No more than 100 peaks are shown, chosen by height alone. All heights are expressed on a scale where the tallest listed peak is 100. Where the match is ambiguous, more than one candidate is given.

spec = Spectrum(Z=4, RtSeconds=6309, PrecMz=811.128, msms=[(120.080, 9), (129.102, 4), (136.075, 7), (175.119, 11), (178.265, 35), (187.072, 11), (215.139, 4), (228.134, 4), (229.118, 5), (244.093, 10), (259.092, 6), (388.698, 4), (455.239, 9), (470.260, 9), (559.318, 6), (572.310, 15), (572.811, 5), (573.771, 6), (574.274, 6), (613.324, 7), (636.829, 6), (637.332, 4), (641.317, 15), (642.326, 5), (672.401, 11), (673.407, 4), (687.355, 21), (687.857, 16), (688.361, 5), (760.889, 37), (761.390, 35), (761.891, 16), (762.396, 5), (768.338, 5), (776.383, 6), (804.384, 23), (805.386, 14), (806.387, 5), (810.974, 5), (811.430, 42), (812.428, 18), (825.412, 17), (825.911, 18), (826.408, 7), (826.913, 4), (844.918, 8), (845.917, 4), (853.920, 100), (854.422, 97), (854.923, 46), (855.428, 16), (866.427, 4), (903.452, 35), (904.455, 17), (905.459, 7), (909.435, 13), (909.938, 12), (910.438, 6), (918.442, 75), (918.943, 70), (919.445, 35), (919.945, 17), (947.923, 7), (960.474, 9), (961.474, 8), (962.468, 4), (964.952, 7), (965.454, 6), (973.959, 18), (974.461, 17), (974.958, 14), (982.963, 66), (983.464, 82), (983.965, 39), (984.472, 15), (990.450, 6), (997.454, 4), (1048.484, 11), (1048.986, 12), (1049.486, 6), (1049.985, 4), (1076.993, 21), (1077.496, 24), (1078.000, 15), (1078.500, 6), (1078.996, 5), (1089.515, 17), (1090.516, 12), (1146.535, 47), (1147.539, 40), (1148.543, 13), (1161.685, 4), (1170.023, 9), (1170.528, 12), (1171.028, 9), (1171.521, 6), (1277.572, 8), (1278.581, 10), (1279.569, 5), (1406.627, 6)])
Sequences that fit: {"AFVHWYVGEGMEEGEFTEAREDLAALER": "99%"}
Modifications: none
Theoretical neutral mass: 3240.4822 Da
Matched intensity: 89%
Backbone bonds with an ion: 18 of 27
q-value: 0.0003
Marked peaks:
ion	m/z
imm(F)	120.080
imm(Y)	136.075
y1	175.119
int(GE)	187.072
int(DL)	229.118
int(GEG)	244.093
int(EE)	259.092
b4	455.239
y5	559.318
y10++	572.310
y10++ isotope	572.811
b10++	573.771
b10++ isotope	574.274
a5	613.324
y11++	636.829
y11++ isotope	637.332
b5	641.317
b5 isotope	642.326
y6	672.401
y6 isotope	673.407
y12++	687.355
y12++ isotope	687.857
y12++ 2nd isotope	688.361
y13++	760.889
y13++ isotope	761.390
y13++ 2nd isotope	761.891
y13++ 3rd isotope	762.396
b13++	768.338
a6	776.383
b6	804.384
b6 isotope	805.386
b6 2nd isotope	806.387
y14++	825.412
y14++ isotope	825.911
y14++ 2nd isotope	826.408
y14++ 3rd isotope	826.913
y15-H2O++	844.918
y15++	853.920
y15++ isotope	854.422
y15++ 2nd isotope	854.923
y15++ 3rd isotope	855.428
b7	903.452
b7 isotope	904.455
b7 2nd isotope	905.459
y16-H2O++	909.435
y16-H2O++ isotope	909.938
y16-H2O++ 2nd isotope	910.438
y16++	918.442
y16++ isotope	918.943
y16++ 2nd isotope	919.445
y16++ 3rd isotope	919.945
b8	960.474
b8 isotope	961.474
y17-H2O++	973.959
y17-H2O++ isotope	974.461
y17-H2O++ 2nd isotope	974.958
y17++	982.963
y17++ isotope	983.464
y17++ 2nd isotope	983.965
y17++ 3rd isotope	984.472
y18++	1048.484
y18++ isotope	1048.986
y18++ 2nd isotope	1049.486
y18++ 3rd isotope	1049.985
y19++	1076.993
y19++ isotope	1077.496
y19++ 2nd isotope	1078.000
y19++ 3rd isotope	1078.500
b9	1089.515
b9 isotope	1090.516
b10	1146.535
b10 isotope	1147.539
b10 2nd isotope	1148.543
y21++	1170.023
y21++ isotope	1170.528
y21++ 2nd isotope	1171.028
y21++ 3rd isotope	1171.521
b11	1277.572
b11 isotope	1278.581
b12	1406.627

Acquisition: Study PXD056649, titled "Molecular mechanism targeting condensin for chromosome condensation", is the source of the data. Organism(s): Saccharomyces cerevisiae. Sample conditions: material: recombinant full-length Sgo1 with condensin holo-complex; treatment: BS3 crosslinking; extract: gel band, GluC then trypsin digest. Digestion of the proteins employed trypsin. Instrument for these spectra: Orbitrap Fusion Lumos.